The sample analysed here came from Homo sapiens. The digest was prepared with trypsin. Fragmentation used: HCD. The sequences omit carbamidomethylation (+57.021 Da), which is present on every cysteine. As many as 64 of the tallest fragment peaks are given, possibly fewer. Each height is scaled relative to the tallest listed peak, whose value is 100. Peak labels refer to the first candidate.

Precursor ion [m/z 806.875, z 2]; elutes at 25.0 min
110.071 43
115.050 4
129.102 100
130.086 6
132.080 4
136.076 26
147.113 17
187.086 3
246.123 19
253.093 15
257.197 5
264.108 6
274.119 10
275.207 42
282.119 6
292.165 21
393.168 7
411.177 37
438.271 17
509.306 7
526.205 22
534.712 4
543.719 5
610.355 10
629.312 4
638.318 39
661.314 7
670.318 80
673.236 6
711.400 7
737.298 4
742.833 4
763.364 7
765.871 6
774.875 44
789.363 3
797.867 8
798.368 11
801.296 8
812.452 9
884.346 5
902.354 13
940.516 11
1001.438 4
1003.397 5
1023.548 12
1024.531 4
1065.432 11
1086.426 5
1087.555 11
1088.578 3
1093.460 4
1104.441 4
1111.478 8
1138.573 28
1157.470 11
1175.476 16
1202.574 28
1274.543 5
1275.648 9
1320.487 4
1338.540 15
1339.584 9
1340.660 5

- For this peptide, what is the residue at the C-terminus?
  Lysine, symbol K.

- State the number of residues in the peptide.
  13 amino acid residues.

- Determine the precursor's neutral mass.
  Evaluating 2 × (m/z − 1.00728) gives 1611.735 Da.

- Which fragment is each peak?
  y1 +K (147.113), y2 +K (275.207), y3 +Y (438.271), y4 +A (509.306), y5 +T (610.355), y6 +T (711.400), y7 +T (812.452), y8 +Q (940.516), y9 +M(+15.99) (1087.555), y10 +D (1202.574), y11^2 +H (670.318), y12^2 +W (763.364), b2 +SW (274.119), b3 +H (411.177), b4 +D (526.205), b5 +M(+15.99) (673.236), b6 +Q (801.296), b7 +T (902.354), b8 +T (1003.397), b9 +T (1104.441), b10 +A (1175.476), b11 +Y (1338.540), y1-H2O (129.102), y1-NH3 (130.086), y2-H2O (257.197), y9-CH4SO (1023.548), y10-CH4SO (1138.573), y11-CH4SO^2 (638.318), y11-H2O^2 (661.314), b3-H2O (393.168), b6-CH4SO (737.298), b9-H2O (1086.426), b9-H2O^2 (543.719), b10-CH4SO (1111.478), b10-H2O (1157.470), b11-CH4SO (1274.543), a2 (246.123), precursor-CH4SO^2 (774.875), precursor-H2O^2 (797.867), precursor-NH3^2 (798.368), internal HD (253.093), internal YK (292.165), H immonium (110.071), Y immonium (136.076)

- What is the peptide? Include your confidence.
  {"SWHDM(+15.99)QTTTAYKK": 0.99}

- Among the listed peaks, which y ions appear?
  y1, y2, y3, y4, y5, y6, y7, y8, y9, y10, y11 and y12.

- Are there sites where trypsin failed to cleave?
  The peptide has 1, after K12.

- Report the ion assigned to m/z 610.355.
  The identity of the m/z 610.355 peak is y5: the last 5 residues (TAYKK), charge 1+.

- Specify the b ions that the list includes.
  b2, b3, b4, b5, b6, b7, b8, b9, b10 and b11.